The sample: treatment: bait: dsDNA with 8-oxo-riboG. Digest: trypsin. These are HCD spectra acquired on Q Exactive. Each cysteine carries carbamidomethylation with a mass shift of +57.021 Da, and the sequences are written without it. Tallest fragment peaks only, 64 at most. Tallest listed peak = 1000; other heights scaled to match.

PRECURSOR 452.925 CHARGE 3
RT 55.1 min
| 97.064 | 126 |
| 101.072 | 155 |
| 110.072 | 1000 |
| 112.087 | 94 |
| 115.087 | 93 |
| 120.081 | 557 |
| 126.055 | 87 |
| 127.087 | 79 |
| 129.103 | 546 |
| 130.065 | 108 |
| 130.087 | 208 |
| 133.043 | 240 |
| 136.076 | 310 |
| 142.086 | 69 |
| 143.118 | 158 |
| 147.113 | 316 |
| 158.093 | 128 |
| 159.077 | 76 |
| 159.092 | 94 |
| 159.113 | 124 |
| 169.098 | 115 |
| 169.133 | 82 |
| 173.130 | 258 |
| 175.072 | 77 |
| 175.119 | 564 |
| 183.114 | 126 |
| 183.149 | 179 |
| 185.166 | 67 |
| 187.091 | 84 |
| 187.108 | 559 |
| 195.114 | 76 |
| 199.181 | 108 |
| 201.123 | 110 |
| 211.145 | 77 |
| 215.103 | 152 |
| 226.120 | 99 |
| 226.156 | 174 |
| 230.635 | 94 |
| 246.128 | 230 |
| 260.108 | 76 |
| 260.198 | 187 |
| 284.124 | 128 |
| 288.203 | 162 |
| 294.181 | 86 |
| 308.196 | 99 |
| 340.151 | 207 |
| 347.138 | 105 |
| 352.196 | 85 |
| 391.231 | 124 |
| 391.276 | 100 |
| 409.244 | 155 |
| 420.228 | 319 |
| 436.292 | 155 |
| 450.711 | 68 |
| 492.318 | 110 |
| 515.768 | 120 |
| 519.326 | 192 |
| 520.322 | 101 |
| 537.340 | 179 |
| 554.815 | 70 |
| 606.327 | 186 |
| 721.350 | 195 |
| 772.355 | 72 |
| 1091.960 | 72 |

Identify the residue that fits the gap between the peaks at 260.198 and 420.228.
The two peaks differ by 160.030; this matches cysteine (C) with carbamidomethylation, residue mass 160.031.

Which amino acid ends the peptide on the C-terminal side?
K = lysine.

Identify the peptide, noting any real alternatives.
KPPITVDSVCLK
Confidence in the match: 0.99

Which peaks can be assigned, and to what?
147.113 (y1), 260.198 (y2), 420.228 (y3), 606.327 (y5), 721.350 (y6), 226.156 (b2), 436.292 (b4), 537.340 (b5), 129.103 (y1-H2O), 130.087 (y1-NH3), 519.326 (b5-H2O), 133.043 (immonium C(cam))

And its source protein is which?
Histone acetyltransferase KAT8 (KAT8, Q9H7Z6), residues 433 to 444.

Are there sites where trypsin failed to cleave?
Missed cleavages: none.

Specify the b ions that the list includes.
b2, b4 and b5.